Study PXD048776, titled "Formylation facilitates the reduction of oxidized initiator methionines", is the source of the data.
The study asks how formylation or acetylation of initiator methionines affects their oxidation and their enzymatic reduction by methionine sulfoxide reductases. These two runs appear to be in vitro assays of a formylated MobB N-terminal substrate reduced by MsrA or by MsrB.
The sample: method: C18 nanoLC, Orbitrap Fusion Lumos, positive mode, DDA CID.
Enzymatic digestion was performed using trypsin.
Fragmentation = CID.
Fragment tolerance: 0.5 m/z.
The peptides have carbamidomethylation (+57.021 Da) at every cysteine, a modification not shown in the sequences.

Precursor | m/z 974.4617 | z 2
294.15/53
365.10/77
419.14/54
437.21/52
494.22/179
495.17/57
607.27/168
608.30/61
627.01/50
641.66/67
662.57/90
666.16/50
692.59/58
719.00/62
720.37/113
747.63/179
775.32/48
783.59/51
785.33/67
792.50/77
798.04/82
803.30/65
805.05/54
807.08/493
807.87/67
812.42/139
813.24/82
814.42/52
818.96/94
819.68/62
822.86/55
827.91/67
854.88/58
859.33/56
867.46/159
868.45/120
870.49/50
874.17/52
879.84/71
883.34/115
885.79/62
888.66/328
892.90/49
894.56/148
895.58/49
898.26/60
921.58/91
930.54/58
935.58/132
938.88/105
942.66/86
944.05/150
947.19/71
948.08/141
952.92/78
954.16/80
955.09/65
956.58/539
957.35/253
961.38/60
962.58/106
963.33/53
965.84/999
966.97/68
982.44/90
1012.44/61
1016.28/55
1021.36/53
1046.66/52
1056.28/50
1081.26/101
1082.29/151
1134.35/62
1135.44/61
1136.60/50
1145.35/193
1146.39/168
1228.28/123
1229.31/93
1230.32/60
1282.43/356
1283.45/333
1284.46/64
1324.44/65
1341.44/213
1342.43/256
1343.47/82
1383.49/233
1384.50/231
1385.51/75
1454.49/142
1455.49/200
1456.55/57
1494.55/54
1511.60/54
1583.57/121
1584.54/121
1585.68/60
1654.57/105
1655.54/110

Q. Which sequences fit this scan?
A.
1. ATYTQTHM(+31.99)DFIIEAFK | fairly high, 90%

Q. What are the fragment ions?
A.
- 294.15: y2
- 365.10: y3
- 419.14: b4-18
- 437.21: b4
- 494.22: y4
- 495.17: y4 13C
- 607.27: y5
- 608.30: y5 13C
- 641.66: y10(2+)
- 666.16: b6
- 720.37: y6
- 775.32: a7
- 785.33: b7-18
- 803.30: b7
- 807.08: y13(2+)
- 867.46: y7
- 888.66: y14(2+)
- 938.88: y15(2+)
- 982.44: y8
- 1081.26: b9
- 1145.35: y9
- 1146.39: y9 13C
- 1228.28: b10
- 1229.31: b10 13C
- 1282.43: y10
- 1283.45: y10 13C
- 1324.44: b11-17
- 1341.44: b11
- 1383.49: y11
- 1384.50: y11 13C
- 1454.49: b12
- 1494.55: y12-17
- 1511.60: y12
- 1583.57: b13
- 1584.54: b13 13C
- 1654.57: b14
- 1655.54: b14 13C

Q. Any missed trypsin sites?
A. None were missed.

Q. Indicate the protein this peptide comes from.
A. Tryptophanase (tnaA, Q8XB34), residues 425 to 440.